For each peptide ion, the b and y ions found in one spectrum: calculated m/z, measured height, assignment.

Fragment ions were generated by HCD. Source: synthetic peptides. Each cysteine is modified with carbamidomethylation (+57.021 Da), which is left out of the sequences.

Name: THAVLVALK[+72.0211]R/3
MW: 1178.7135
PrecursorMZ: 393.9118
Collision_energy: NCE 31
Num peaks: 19
175.119 24 y1
239.114 15 b2
244.663 5 y3²⁺
261.655 1 b5²⁺
280.182 13 y4²⁺
310.151 24 b3
311.190 1 b6²⁺
329.716 1 y5²⁺
375.235 48 y2
403.250 1 b8²⁺
409.219 44 b4
471.311 1 y8²⁺
488.319 60 y3
522.303 55 b5
559.356 100 y4
621.372 23 b6
658.425 12 y5
692.409 6 b7
771.509 1 y6

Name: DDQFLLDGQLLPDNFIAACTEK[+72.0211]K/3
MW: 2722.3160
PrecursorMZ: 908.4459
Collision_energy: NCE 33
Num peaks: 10
147.113 67 y1
231.061 28 b2
347.229 92 y2
359.120 100 b3
506.188 87 b4
577.319 53 y4
619.272 68 b5
732.356 40 b6
1032.463 37 b9
1145.547 43 b10

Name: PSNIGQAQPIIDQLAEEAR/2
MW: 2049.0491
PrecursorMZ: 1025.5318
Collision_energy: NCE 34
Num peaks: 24
175.119 13 y1
185.092 8 b2
246.156 12 y2
299.135 44 b3
375.199 7 y3
412.219 14 b4
469.241 4 b5
504.241 4 y4
575.278 8 y5
597.299 6 b6
627.838 1 y11²⁺
668.336 5 b7
688.362 5 y6
796.395 5 b8
816.421 33 y7
931.448 13 y8
1044.532 13 y9
1157.616 5 y10
1254.669 100 y11
1382.727 15 y12
1453.765 22 y13
1581.823 6 y14
1638.845 26 y15
1751.929 2 y16

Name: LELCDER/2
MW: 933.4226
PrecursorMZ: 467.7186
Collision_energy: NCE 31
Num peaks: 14
175.119 13 y1
243.134 55 b2
290.113 4 y4²⁺
304.162 45 y2
346.655 8 y5²⁺
356.218 4 b3
411.177 1 y6²⁺
419.188 11 y3
516.249 1 b4
579.219 42 y4
631.276 1 b5
692.303 100 y5
760.318 1 b6
821.346 40 y6

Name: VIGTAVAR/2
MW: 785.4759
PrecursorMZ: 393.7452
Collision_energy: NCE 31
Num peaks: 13
175.119 42 y1
208.634 1 y4²⁺
213.160 10 b2
246.156 4 y2
270.181 1 b3
287.669 1 y6²⁺
345.224 2 y3
371.229 1 b4
416.262 17 y4
517.309 5 y5
541.334 1 b6
574.331 100 y6
687.415 6 y7

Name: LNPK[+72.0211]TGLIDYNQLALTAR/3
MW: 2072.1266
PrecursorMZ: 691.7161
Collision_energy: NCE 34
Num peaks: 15
175.119 54 y1
228.134 23 b2
246.156 12 y2
347.204 18 y3
460.288 31 y4
525.303 7 b4
531.325 100 y5
644.409 48 y6
683.372 11 b6
772.468 33 y7
796.456 25 b7
886.510 22 y8
909.540 10 b8
1049.574 15 y9
1164.601 19 y10

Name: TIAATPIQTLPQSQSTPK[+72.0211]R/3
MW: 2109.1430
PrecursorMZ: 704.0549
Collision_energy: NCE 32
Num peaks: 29
175.119 96 y1
215.139 84 b2
236.648 7 y3²⁺
286.176 39 b3
287.171 6 y4²⁺
357.213 18 b4
375.235 1 y2
394.717 4 y6²⁺
438.233 6 y7²⁺
458.261 8 b5
472.288 28 y3
550.788 55 y9²⁺
555.314 1 b6
573.336 18 y4
607.330 11 y10²⁺
660.367 54 y5
668.398 19 b7
721.884 2 y12²⁺
788.426 13 y6
796.456 18 b8
826.952 5 y14²⁺
875.458 62 y7
877.476 7 y15²⁺
897.504 9 b9
1003.517 12 y8
1100.569 100 y9
1213.654 10 y10
1314.701 6 y11
1442.760 1 y12

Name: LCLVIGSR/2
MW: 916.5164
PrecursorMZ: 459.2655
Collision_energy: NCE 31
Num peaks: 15
175.119 11 y1
216.632 1 y4²⁺
262.151 6 y2
266.166 1 y5²⁺
274.122 55 b2
319.172 18 y3
387.206 18 b3
402.723 5 y7²⁺
432.257 46 y4
486.274 4 b4
531.325 57 y5
644.409 100 y6
656.380 1 b6
743.412 1 b7
804.440 26 y7

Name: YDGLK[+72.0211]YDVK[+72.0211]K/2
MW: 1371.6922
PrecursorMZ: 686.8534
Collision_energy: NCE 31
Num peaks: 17
147.113 48 y1
279.098 30 b2
336.119 43 b3
347.229 100 y2
449.203 4 b4
462.755 14 y6²⁺
513.743 1 b8²⁺
519.297 3 y7²⁺
561.324 25 y4
649.319 7 b5
724.388 58 y5
812.383 1 b6
924.504 59 y6
1026.478 2 b8
1037.588 5 y7
1094.609 21 y8
1209.636 18 y9

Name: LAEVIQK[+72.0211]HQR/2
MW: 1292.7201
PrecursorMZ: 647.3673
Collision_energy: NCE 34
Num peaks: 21
175.119 34 y1
185.128 49 b2
303.178 21 y2
314.171 58 b3
384.709 4 y5²⁺
413.239 23 b4
440.236 30 y3
441.251 17 y6²⁺
490.785 18 y7²⁺
526.324 2 b5
555.307 17 y8²⁺
590.825 15 y9²⁺
640.353 38 y4
768.411 84 y5
854.498 2 b7
881.495 100 y6
980.564 41 y7
991.557 5 b8
1109.606 35 y8
1119.616 2 b9
1180.643 11 y9